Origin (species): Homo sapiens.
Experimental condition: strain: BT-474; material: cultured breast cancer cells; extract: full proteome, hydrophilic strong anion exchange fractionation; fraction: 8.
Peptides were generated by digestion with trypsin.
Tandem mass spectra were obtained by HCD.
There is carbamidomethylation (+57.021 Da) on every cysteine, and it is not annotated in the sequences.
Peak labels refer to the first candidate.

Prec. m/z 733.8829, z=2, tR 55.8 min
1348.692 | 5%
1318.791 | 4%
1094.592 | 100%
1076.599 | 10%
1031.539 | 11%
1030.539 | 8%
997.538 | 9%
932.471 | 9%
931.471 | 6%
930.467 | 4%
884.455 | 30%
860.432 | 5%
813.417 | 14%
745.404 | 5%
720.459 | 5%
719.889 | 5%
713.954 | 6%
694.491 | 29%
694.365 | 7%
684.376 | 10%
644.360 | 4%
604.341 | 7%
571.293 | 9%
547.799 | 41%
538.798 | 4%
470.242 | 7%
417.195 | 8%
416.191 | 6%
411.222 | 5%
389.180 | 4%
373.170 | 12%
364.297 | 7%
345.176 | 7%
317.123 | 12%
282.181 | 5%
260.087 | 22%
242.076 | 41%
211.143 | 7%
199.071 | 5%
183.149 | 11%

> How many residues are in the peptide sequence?
13 amino acid residues.

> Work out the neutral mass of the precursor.
It is 1465.751 Da, since (m/z − 1.00728) × 2 gives that value.

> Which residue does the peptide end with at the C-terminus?
R (arginine).

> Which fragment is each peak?
470.24 -> y4 | 571.29 -> y5 | 684.38 -> y6 | 813.42 -> y7 | 884.46 -> y8 | 1094.59 -> y10 | 547.80 -> y10^2 | 604.34 -> y11^2 | 260.09 -> b2 | 373.17 -> b3 | 538.80 -> y10-H2O^2 | 242.08 -> b2-H2O | 345.18 -> a3 | 183.15 -> internal LP-CO | 211.14 -> internal LP | 282.18 -> internal PIA | 411.22 -> internal PIAE

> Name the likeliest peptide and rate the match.
  [+43.0058]-SELPIAELTGHTR - confident, 99%

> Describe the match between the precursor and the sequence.
The calculated m/z comes out at 733.8835, for an error of -0.9 ppm.

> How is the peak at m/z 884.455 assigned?
m/z 884.455 is due to y8, that is, the last 8 residues (AELTGHTR), charge 1+.